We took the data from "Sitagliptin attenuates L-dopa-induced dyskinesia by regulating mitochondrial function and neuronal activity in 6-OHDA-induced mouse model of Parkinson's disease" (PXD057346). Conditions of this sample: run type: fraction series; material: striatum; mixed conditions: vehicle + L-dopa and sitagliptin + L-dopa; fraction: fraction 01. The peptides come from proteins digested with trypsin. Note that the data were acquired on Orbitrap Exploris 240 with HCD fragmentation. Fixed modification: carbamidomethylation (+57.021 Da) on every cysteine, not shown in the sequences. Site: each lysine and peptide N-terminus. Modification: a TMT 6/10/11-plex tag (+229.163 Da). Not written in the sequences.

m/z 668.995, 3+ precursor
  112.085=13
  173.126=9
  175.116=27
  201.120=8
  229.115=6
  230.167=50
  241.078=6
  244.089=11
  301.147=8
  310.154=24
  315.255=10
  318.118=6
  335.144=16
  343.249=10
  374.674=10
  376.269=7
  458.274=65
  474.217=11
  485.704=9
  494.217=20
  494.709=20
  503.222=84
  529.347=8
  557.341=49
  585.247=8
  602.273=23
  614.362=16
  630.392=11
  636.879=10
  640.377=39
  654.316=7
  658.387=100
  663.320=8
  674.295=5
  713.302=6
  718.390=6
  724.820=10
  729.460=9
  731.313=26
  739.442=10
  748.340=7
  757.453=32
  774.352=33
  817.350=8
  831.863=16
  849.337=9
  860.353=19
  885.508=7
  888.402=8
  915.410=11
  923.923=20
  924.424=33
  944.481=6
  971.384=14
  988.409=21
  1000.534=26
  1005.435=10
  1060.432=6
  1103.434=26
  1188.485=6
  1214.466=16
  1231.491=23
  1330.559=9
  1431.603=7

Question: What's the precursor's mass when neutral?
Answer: The value is 2003.963 Da, the product of (m/z − 1.00728) and 3.

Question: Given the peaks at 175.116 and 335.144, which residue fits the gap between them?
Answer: The observed gap, 160.028, agrees with the residue mass of cysteine (C) with carbamidomethylation, 160.031.

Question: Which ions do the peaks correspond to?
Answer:
y1+: 175.116
y2+: 335.144
y4++: 310.154
y5+: 748.340
y5++: 374.674
y7+: 1005.435
y7++: 503.222
y10++: 674.295
y11++: 724.820
y12++: 774.352
y13++: 831.863
b1+: 343.249
b2+: 458.274
b3+: 557.341
b4+: 658.387
b5+: 757.453
b6+: 885.508
b7+: 1000.534
y2-NH3+: 318.118
y3-NH3+: 474.217
y4-NH3+: 602.273
y5-NH3+: 731.313
y6-NH3+: 860.353
y7-NH3+: 988.409
y7-H2O++: 494.217
y7-NH3++: 494.709
y8-NH3+: 1103.434
y9-NH3+: 1231.491
y10-NH3+: 1330.559
y11-NH3+: 1431.603
b4-H2O+: 640.377
b5-H2O+: 739.442
a1+: 315.255
a3+: 529.347
a4+: 630.392
a5+: 729.460
precursor-NH3+++: 663.320
int(VT-CO): 173.126
int(VT): 201.120
int(QD): 244.089
Imm-R-NH3: 112.085
whole tag: 230.167

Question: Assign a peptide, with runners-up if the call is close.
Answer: LDVTVQDQEEQRCR (99%)

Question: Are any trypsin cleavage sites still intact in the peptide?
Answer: Uncut after R12; total 1.

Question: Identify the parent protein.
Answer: Ethanolamine kinase 1 (Etnk1, Q9D4V0), residues 17 to 30.

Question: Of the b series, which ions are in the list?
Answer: b1, b2, b3, b4, b5, b6 and b7.

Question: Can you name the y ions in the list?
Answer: y1, y2, y4, y5, y7, y10, y11, y12 and y13.